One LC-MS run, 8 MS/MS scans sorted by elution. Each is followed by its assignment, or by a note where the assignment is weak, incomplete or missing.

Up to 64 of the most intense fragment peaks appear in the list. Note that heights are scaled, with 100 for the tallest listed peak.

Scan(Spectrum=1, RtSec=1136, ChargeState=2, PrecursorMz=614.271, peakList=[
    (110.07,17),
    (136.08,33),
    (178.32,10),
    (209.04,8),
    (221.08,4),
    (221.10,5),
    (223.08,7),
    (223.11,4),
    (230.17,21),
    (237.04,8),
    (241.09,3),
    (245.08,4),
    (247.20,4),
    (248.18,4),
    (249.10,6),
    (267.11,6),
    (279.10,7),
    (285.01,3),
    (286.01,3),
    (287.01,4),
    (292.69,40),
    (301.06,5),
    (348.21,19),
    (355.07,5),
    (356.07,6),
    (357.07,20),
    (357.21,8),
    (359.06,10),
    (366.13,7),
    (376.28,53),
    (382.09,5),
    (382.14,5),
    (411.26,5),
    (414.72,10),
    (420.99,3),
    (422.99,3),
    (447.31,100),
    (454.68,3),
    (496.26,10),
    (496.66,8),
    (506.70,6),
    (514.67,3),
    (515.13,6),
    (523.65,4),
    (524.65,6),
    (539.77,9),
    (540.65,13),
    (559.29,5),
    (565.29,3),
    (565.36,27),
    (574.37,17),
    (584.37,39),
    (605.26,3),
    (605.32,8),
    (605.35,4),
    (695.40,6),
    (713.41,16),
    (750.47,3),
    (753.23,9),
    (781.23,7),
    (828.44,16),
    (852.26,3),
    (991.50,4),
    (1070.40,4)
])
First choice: C[Methylthio]SYDEHAK[TMT6plex]
Assignment confidence: almost certain
Peak assignments: 376.28 y1 +K[TMT6plex]; 447.31 y2 +A; 584.37 y3 +H; 713.41 y4 +E; 357.21 y4++; 828.44 y5 +D; 414.72 y5++; 991.50 y6 +Y; 496.26 y6++; 539.77 y7++ +S; 237.04 b2 +C[Methylthio]S; 515.13 b4 +YD; 781.23 b6 +EH; 852.26 b7 +A; 695.40 y4-H2O; 348.21 y4-H2O++; 382.09 b3-H2O; 209.04 a2; 753.23 a6; 605.26 parent-H2O++; 245.08 int(DE); 249.10 int(EH-H2O); 267.11 int(EH); 279.10 int(YD); 366.13 int(SYD); 382.14 int(DEH); 110.07 imm. H; 136.08 imm. Y; 230.17 cleaved tag

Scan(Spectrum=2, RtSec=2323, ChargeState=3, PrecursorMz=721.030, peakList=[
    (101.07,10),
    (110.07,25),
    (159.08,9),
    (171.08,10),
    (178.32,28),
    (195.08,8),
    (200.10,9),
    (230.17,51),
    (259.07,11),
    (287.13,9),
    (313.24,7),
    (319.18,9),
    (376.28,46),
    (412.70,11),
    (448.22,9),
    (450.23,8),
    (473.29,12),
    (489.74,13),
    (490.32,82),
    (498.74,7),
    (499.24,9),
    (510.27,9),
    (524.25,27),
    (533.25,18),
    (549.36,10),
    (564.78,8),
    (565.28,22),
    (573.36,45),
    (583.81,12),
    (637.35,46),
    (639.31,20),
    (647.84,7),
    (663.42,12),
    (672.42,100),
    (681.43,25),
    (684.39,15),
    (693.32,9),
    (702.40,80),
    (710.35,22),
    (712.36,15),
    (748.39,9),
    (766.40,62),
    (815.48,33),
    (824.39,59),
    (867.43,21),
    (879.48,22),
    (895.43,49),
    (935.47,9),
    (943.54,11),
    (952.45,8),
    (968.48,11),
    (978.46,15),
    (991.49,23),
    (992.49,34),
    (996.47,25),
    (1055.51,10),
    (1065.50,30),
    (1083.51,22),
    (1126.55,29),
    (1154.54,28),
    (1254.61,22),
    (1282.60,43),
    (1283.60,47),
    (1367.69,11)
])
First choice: [TMT6plex]-LEEAGGATSAQIEM[Oxidation]NK[TMT6plex] with a potassium ion in place of a proton (+37.956 Da) (unlocalised)
Assignment confidence: highly likely
Peak assignments: 376.28 y1 +K[TMT6plex]; 490.32 y2 +N; 637.35 y3 +M[Oxidation]; 319.18 y3++; 766.40 y4 +E; 879.48 y5 +I; 639.31 b3 +[TMT6plex]-LE[Cation:K]E; 710.35 b4 +A; 824.39 b6 +GG; 895.43 b7 +A; 996.47 b8 +T; 1083.51 b9 +S; 1154.54 b10 +A; 1282.60 b11 +Q; 473.29 y2-NH3; 573.36 y3-CH4SO; 702.40 y4-CH4SO; 748.39 y4-H2O; 815.48 y5-CH4SO; 943.54 y6-CH4SO; 978.46 b8-H2O; 1065.50 b9-H2O; 1254.61 a11; 287.13 int(SAQ); 101.07 imm. Q; 230.17 cleaved tag; 1283.60 b11 isotope

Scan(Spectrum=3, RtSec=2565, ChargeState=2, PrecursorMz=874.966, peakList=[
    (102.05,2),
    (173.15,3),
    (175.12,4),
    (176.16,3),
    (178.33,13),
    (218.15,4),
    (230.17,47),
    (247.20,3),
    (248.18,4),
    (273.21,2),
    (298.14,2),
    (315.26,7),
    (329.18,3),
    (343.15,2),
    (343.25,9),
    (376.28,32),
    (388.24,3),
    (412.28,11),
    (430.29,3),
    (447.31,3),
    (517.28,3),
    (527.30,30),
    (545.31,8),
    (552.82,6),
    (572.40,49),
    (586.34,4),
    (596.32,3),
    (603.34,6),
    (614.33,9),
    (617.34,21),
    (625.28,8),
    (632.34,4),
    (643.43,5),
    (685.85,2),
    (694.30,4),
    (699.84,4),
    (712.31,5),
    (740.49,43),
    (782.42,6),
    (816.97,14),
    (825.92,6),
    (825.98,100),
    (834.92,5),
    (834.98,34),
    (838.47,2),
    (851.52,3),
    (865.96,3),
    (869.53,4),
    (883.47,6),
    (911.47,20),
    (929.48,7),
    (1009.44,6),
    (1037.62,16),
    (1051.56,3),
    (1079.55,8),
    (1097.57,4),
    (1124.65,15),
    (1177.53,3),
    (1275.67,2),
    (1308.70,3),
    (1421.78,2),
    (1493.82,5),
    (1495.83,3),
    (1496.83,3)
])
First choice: [TMT6plex]-LS[Phospho]DSPAEPAPVK[TMT6plex]
Assignment confidence: highly likely
Peak assignments: 376.28 y1 +K[TMT6plex]; 572.40 y3 +PV; 643.43 y4 +A; 740.49 y5 +P; 869.53 y6 +E; 1037.62 y8 +PA; 1124.65 y9 +S; 343.25 b1 +[TMT6plex]-L; 625.28 b3 +S[Phospho]D; 712.31 b4 +S; 1009.44 b7 +PAE; 1177.53 b9 +PA; 851.52 y6-H2O; 1308.70 y11-H3PO4; 412.28 b2-H3PO4; 527.30 b3-H3PO4; 614.33 b4-H3PO4; 694.30 b4-H2O; 782.42 b6-H3PO4; 911.47 b7-H3PO4; 1079.55 b9-H3PO4; 1275.67 b11-H3PO4; 315.26 a1; 825.98 parent-H3PO4++; 865.96 parent-H2O++; 298.14 int(PAE); 102.05 imm. E; 230.17 cleaved tag

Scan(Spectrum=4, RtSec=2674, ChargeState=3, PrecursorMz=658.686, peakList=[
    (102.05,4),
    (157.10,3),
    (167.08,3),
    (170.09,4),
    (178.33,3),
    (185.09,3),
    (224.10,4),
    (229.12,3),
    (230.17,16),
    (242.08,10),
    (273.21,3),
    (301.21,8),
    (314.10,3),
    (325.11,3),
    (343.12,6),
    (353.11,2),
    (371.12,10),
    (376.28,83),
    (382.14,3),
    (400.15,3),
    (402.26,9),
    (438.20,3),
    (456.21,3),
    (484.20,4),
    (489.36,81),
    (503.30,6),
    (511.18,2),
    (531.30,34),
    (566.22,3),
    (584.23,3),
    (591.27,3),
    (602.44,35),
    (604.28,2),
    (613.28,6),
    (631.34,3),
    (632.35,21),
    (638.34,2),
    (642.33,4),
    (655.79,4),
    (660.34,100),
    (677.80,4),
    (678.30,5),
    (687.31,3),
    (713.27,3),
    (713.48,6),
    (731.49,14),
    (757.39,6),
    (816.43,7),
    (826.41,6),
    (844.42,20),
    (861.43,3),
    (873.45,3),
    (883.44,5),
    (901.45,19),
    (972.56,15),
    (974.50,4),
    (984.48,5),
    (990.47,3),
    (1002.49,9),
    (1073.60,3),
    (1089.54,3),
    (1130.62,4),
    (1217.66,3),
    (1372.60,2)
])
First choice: [TMT6plex]-ATEEPSGTGS[Dehydrated]DELIK[TMT6plex]
Assignment confidence: more likely than not
Alternative assignments: [TMT6plex]-ATEEPSGTGSD[Dehydrated]ELIK[TMT6plex] - less likely
Peak assignments under the best match: 376.28 y1 +K[TMT6plex]; 489.36 y2 +I; 602.44 y3 +L; 731.49 y4 +E; 972.56 y7 +GS[Dehydrated]D; 1073.60 y8 +T; 1130.62 y9 +G; 1217.66 y10 +S; 301.21 b1 +[TMT6plex]-A; 402.26 b2 +T; 531.30 b3 +E; 660.34 b4 +E; 757.39 b5 +P; 844.42 b6 +S; 901.45 b7 +G; 1002.49 b8 +T; 1372.60 b12; 713.48 y4-H2O; 642.33 b4-H2O; 826.41 b6-H2O; 883.44 b7-H2O; 984.48 b8-H2O; 273.21 a1; 503.30 a3; 632.35 a4; 816.43 a6; 873.45 a7; 974.50 a8; 157.10 int(PS-CO); 167.08 int(PS-H2O); 185.09 int(PS); 242.08 int(GS[Dehydrated]D); 314.10 int(S[Dehydrated]DE); 343.12 int(TGS[Dehydrated]D); 371.12 int(GS[Dehydrated]DE); 102.05 imm. E; 230.17 cleaved tag

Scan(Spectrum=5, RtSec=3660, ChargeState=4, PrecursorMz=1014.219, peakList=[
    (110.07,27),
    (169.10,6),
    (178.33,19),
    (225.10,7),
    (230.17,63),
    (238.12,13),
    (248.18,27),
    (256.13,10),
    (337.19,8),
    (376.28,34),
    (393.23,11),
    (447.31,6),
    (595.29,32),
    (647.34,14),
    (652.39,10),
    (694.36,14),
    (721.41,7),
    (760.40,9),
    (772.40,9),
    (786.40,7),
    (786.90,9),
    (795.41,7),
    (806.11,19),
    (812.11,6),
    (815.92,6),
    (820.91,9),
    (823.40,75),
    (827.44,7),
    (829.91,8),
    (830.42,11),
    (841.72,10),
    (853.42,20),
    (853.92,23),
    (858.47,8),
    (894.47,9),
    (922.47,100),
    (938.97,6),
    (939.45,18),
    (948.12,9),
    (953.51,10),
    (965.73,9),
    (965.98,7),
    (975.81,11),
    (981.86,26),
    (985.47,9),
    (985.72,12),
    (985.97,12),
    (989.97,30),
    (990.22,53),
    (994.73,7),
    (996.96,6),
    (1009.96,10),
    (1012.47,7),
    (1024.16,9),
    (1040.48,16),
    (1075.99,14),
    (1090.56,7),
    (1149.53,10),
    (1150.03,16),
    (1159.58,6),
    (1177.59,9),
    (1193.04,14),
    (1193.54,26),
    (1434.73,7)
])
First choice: [TMT6plex]-YSDVEVPASVTGHSFASDGDSGTC[Methylthio]SPLRHS[Phospho]FQ[Deamidated]K[TMT6plex]
Assignment confidence: highly likely
Peak assignments: 376.28 y1 +K[TMT6plex]; 652.39 y3 +FQ[Deamidated]; 393.23 b1 +[TMT6plex]-Y; 595.29 b3 +SD; 694.36 b4 +V; 823.40 b5 +E; 922.47 b6 +V; 1090.56 b8 +PA; 1177.59 b9 +S; 1434.73 b12 +VTG; 786.40 b13++ +H; 829.91 b14++ +S; 938.97 b16++ +FA; 721.41 y4-H3PO4; 858.47 y5-H3PO4; 853.42 y13-H3PO4++; 939.45 y15-H3PO4++; 996.96 y16-H3PO4++; 1040.48 y17-H3PO4++; 1075.99 y18-H3PO4++; 1149.53 y19-H3PO4++; 1193.04 y20-H3PO4++; 1159.58 b9-H2O; 820.91 b14-H2O++; 795.41 a5; 894.47 a6; 1009.96 parent-NH3++++; 169.10 int(PA); 225.10 int(HS); 238.12 int(PAS-H2O); 256.13 int(PAS); 110.07 imm. H; 230.17 cleaved tag; 786.90 b13++ isotope; 830.42 b14++ isotope; 853.92 y13-H3PO4++ isotope; 1150.03 y19-H3PO4++ isotope; 1193.54 y20-H3PO4++ isotope

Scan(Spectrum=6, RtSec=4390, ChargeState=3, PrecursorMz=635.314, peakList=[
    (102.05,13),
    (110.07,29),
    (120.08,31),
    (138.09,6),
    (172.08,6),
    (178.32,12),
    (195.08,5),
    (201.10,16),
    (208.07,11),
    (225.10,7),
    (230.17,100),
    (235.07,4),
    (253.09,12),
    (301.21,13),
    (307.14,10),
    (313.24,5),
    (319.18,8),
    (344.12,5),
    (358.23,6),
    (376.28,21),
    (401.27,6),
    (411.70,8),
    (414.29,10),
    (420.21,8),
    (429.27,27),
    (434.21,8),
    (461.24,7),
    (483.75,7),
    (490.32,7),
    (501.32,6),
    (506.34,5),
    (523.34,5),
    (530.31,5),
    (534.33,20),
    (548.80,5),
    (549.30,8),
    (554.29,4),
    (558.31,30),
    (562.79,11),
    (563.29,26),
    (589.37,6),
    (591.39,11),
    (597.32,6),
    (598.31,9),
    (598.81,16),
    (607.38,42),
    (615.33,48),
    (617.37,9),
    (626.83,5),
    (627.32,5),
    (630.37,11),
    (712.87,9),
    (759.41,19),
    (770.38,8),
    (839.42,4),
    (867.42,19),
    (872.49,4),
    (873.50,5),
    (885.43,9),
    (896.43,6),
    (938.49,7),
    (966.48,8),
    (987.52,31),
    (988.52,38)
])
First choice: [TMT6plex]-AGAEGLM[Oxidation]AEVS[Phospho]WK[TMT6plex] isolated at M+1
Assignment confidence: more likely than not
Alternative assignments: [TMT6plex]-AGAEGLMAEVS[Phospho]W[Oxidation]K[TMT6plex] isolated at M+1 - less likely
Peak assignments under the best match: 376.28 y1 +K[TMT6plex]; 301.21 b1 +[TMT6plex]-A; 358.23 b2 +G; 429.27 b3 +A; 558.31 b4 +E; 615.33 b5 +G; 597.32 b5-H2O; 401.27 a3; 530.31 a4; 102.05 imm. E; 230.17 cleaved tag

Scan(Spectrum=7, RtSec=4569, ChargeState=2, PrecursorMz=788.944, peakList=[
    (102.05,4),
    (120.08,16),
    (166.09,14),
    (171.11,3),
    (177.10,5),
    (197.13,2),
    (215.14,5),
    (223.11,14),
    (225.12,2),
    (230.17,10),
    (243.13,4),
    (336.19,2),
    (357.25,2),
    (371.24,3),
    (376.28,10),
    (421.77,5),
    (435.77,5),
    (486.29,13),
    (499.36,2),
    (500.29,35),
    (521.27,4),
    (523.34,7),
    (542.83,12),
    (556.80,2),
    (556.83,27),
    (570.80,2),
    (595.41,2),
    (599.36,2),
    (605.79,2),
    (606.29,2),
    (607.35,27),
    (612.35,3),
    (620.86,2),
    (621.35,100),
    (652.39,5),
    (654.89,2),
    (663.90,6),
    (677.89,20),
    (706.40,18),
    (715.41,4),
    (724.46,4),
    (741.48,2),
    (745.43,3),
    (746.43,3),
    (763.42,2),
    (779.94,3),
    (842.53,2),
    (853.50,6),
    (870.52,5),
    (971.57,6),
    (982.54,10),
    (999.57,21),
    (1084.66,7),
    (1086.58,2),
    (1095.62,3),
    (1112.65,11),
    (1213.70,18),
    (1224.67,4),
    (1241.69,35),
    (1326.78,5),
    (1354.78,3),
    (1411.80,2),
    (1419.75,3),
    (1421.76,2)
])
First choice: [TMT6plex]-LRLEEELELGF
Assignment confidence: almost certain
Peak assignments: 166.09 y1 +F; 223.11 y2 +G; 336.19 y3 +L; 499.36 b2 +[TMT6plex]-LR; 741.48 b4 +LE; 870.52 b5 +E; 435.77 b5++; 999.57 b6 +E; 500.29 b6++; 1112.65 b7 +L; 556.83 b7++; 1241.69 b8 +E; 621.35 b8++; 1354.78 b9 +L; 677.89 b9++; 1411.80 b10 +G; 706.40 b10++; 595.41 b3-NH3; 724.46 b4-NH3; 853.50 b5-NH3; 982.54 b6-NH3; 1095.62 b7-NH3; 1224.67 b8-NH3; 612.35 b8-H2O++; 842.53 a5; 971.57 a6; 1084.66 a7; 1213.70 a8; 1326.78 a9; 779.94 parent-H2O++; 171.11 int(LG); 215.14 int(LE-CO); 225.12 int(LE-H2O); 243.13 int(LE); 102.05 imm. E; 120.08 imm. F; 230.17 cleaved tag

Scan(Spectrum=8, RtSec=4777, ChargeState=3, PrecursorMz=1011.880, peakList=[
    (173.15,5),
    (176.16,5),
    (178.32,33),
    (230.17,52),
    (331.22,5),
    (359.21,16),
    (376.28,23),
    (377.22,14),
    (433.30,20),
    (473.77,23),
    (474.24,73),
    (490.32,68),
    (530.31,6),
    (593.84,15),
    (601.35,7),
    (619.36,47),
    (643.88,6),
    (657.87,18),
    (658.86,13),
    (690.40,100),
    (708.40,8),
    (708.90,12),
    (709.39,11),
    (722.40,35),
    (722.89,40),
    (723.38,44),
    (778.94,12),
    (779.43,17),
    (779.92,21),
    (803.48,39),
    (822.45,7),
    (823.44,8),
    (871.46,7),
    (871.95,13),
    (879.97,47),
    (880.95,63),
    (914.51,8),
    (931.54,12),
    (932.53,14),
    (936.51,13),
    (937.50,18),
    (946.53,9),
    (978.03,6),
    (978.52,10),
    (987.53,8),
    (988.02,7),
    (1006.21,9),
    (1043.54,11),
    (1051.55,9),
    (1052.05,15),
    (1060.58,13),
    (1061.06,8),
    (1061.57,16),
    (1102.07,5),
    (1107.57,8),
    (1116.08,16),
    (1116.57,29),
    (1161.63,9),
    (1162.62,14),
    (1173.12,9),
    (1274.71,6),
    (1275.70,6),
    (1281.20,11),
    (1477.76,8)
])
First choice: [TMT6plex]-EDK[TMT6plex]DGSLEVTGQLGDVMK[TMT6plex]ES[Dehydrated]AR
Assignment confidence: less likely
Peak assignments: 932.53 y6; 658.86 y10++; 722.89 y11++ +Q; 1102.07 y19++; 359.21 b1 +[TMT6plex]-E; 474.24 b2 +D; 946.53 b4 +K[TMT6plex]D; 473.77 b4++; 1051.55 b16++; 914.51 y6-H2O; 331.22 a1; 1006.21 parent-NH3+++; 230.17 cleaved tag; 1052.05 b16++ isotope

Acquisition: The sample is from Mus musculus. Sample conditions: strain: C57BL/6J; material: quadriceps muscle; extract: TiO2 phosphopeptide enrichment (acetyl-lysine flow-through); sex: male; mixed groups: young, aged, aged + Corylin, pooled reference. The digest was prepared with trypsin. Note that the instrument was Orbitrap Fusion Lumos.